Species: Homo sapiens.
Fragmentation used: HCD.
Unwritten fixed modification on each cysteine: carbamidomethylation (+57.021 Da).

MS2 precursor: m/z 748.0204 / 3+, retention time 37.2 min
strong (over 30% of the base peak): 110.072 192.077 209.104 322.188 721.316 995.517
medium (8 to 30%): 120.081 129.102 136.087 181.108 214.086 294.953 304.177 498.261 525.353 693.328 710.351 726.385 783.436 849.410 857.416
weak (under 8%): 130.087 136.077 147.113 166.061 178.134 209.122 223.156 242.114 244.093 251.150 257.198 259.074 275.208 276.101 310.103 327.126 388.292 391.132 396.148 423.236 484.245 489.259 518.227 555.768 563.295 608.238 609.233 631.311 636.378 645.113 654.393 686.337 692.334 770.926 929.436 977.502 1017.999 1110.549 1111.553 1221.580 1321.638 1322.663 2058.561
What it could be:
1. AHLTGTEFM(ox)QDPDEEHLKK (confidence 0.99)
Chemical formula: C96H148N26O34S
Precursor mass error: +1.0 ppm
Matched intensity: 73%
Species: Homo sapiens
Measured neutral mass: 2241.039 Da
Order not fixed by the main ion series: A1-H2, G5-E7, M9-Q10, P12-D13
What each peak is: 110.072 imm H, 120.081 imm F, 129.102 y1-H2O, 130.087 y1-NH3, 147.113 y1, 181.108 a2, 209.104 b2, 223.156 internal HL-CO, 244.093 internal QD, 251.150 internal HL, 257.198 y2-H2O, 275.208 y2, 276.101 internal M(ox)Q, 304.177 b3-H2O, 322.188 b3, 388.292 y3, 423.236 b4, 489.259 y8-H2O++, 498.261 y8++, 525.353 y4, 563.295 b6-H2O, 636.378 y5-H2O, 654.393 y5, 692.334 b7-H2O, 693.328 y11++, 710.351 b7, 721.316 internal PDEEHL, 783.436 y6, 857.416 b8, 977.502 y8-H2O, 995.517 y8, 1110.549 y9, 1111.553 y9 iso1, 1221.580 y10-NH3, 1321.638 y11-CH4SO